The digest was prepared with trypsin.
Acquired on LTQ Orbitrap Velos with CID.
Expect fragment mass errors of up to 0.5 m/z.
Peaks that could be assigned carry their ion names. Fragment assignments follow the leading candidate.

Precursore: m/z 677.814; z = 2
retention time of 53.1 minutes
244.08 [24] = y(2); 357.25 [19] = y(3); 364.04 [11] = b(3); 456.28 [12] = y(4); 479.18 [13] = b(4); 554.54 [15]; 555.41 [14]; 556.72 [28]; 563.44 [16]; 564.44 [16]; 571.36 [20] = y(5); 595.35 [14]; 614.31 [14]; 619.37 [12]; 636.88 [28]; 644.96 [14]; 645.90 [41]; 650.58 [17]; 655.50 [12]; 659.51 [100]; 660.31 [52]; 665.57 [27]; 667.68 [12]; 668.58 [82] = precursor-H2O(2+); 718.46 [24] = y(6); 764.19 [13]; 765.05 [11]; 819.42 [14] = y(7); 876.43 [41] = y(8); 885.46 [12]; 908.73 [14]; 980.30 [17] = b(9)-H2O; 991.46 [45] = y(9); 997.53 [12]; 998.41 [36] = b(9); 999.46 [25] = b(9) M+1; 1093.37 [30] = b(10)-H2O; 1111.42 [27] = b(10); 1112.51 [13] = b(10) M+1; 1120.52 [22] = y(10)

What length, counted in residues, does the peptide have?
Number of residues: 12.

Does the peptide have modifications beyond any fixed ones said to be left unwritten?
Yes, it has oxidation on M1.

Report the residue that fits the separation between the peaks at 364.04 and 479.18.
A difference of 115.14 is observed; it matches aspartate (D), residue mass 115.03.

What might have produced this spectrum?
M(+15.99)SEDGTFDVLPK [99%]

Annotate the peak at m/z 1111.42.
Ion: b(10). m/z: 1111.42. Corresponds to the first 10 residues (MSEDGTFDVL), charge 1+.

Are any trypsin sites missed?
The peptide contains none.

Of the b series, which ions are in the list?
b3, b4, b9 and b10.